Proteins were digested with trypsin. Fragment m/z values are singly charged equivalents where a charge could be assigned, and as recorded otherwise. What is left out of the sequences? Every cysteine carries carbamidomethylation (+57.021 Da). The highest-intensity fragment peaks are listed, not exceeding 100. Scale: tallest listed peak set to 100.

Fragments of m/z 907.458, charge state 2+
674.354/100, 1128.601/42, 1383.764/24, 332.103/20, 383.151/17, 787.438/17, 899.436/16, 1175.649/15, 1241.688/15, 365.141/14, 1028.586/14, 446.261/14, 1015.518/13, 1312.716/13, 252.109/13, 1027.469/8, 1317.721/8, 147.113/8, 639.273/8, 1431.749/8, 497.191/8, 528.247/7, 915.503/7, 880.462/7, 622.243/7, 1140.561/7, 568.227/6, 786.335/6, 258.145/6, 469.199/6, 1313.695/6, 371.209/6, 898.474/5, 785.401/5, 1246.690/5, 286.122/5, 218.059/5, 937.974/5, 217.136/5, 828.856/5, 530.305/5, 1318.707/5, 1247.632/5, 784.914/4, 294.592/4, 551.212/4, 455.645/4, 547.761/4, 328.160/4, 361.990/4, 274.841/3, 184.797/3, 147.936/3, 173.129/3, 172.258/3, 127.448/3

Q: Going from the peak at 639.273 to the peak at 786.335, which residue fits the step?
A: The spacing of 147.062 matches phenylalanine (F), whose residue mass is 147.068.

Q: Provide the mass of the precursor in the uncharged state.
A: Computed: 1812.901 Da. Method: (m/z − 1.00728) × 2.

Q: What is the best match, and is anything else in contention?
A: MNHNAAFLQLPMGLEK
Confidence: almost certain, 99%

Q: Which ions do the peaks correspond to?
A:
- y1, 147.113
- int(NH), 252.109
- y2-H2O, 258.145
- int(PMG), 286.122
- b3-H2O, 365.141
- b3, 383.151
- y4, 446.261
- a4, 469.199
- b4, 497.191
- int(PMGLE), 528.247
- b5, 568.227
- b6-NH3, 622.243
- b6, 639.273
- y6, 674.354
- y14^2, 784.914
- b7, 786.335
- y7, 787.438
- y8-NH3, 898.474
- y8, 915.503
- b9, 1027.469
- y9, 1028.586
- b10, 1140.561
- y10, 1175.649
- y11, 1246.690
- y12, 1317.721
- y13, 1431.749

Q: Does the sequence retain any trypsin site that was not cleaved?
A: None present.

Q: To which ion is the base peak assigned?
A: The signal at m/z 674.354 corresponds to y6, namely the last 6 residues (PMGLEK), charge 1+.

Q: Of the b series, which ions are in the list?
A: b3, b4, b5, b6, b7, b9 and b10.